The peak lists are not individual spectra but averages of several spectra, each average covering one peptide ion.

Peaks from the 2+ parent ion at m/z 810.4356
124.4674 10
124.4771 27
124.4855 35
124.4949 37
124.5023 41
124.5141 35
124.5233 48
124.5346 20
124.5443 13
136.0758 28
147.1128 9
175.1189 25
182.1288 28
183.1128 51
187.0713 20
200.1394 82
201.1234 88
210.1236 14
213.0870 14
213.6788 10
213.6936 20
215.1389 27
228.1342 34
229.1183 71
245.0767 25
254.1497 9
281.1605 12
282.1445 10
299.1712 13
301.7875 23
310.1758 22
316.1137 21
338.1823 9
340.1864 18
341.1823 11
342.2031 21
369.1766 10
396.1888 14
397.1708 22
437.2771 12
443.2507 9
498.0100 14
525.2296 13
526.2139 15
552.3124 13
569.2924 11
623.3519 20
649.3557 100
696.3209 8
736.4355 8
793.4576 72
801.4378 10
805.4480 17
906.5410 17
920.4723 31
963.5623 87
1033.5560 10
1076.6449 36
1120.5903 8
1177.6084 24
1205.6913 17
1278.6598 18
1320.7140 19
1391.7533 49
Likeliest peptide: EVADELGIGIATLYR
Estimated confidence: firm
Modified residues: none
Formula: C72H118N18O24
Calculated monoisotopic mass: 1618.8566 Da
Backbone bonds with an ion: 12 of 14
Residues whose order the peaks leave open: E1-V2, T12-L13
Labelled peaks: imm. Y (136.0758), y1 (175.1189), a2 (201.1234), int(GIG) (228.1342), b2 (229.1183), b3-H2O (282.1445), int(ADE) (316.1137), y2 (338.1823), b4-H2O (397.1708), b5-H2O (526.2139), y4 (552.3124), y5 (623.3519), b7-H2O (696.3209), y6 (736.4355), y7 (793.4576), precursor-H2O++ (801.4378), y8 (906.5410), y9 (963.5623), y10 (1076.6449), y11 (1205.6913), y12 (1320.7140), y13 (1391.7533)

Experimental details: Source organism: Escherichia coli. Fragmentation method: HCD.